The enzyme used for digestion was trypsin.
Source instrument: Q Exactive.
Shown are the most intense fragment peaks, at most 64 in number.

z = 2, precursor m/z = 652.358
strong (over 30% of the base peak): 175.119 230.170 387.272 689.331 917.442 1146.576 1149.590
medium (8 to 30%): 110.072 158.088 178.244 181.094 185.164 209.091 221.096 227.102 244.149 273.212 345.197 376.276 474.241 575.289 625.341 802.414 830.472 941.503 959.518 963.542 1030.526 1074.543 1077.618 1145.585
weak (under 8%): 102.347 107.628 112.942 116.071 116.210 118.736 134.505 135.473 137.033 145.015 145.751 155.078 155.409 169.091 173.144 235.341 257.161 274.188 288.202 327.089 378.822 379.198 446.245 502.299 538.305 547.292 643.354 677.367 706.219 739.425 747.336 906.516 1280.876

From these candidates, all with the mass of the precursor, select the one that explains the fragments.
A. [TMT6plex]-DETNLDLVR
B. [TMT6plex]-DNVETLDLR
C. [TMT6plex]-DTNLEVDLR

Answer: A

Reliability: very strong
What each peak is:
175.119,y1
230.170,whole tag
257.161,y2-NH3
274.188,y2
345.197,b1
387.272,y3
446.245,a2
474.241,b2
502.299,y4
547.292,a3
575.289,b3
643.354,prec-H2O(2+)
689.331,b4
802.414,b5
830.472,y7
917.442,b6
941.503,y8-H2O
959.518,y8
1030.526,b7